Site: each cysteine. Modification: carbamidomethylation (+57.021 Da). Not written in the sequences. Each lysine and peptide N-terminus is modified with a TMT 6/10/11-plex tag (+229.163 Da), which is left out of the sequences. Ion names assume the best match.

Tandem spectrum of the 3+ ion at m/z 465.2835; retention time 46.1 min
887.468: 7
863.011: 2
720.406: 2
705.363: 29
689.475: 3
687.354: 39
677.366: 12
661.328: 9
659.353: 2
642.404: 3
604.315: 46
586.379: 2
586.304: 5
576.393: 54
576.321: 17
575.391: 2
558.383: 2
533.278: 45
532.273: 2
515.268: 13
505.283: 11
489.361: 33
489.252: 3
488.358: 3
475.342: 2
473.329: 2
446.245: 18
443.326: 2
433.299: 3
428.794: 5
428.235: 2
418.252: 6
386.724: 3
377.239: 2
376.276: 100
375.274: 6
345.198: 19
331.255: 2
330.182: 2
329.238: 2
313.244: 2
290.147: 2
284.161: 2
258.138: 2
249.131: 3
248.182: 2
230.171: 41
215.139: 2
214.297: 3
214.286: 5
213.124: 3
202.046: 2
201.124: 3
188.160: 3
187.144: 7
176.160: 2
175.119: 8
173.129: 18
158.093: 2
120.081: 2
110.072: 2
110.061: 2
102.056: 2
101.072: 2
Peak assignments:
y1 +K: 376.276
y2 +L: 489.361
y3 +S: 576.393
y4 +L: 689.475
b1 +D: 345.198
b2 +T: 446.245
b3 +S: 533.278
b4 +A: 604.315
b5 +T: 705.363
y3-H2O: 558.383
b2-H2O: 428.235
b3-H2O: 515.268
b4-H2O: 586.304
b5-H2O: 687.354
b7-H2O: 887.468
a2: 418.252
a3: 505.283
a4: 576.321
a5: 677.366
int LS-CO: 173.129
int TL-CO: 187.144
int LS: 201.124
int TL: 215.139
whole tag: 230.171
First choice: DTSATLSLK
Match confidence: 99%
Modified residues: only the fixed ones
Elemental formula: C55[13C]8H110N12[15N]2O20
Calculated monoisotopic mass: 1392.8230 Da
Bond coverage: 8 of 8
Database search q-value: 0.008
From protein: Nascent polypeptide-associated complex subunit alpha, muscle-specific form (Naca, P70670)
Protein's organism: Mus musculus

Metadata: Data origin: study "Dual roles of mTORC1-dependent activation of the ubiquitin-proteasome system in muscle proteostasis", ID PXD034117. Organism of origin: Mus musculus. The protein sample was treated with trypsin for digestion. Data were collected on Q Exactive HF.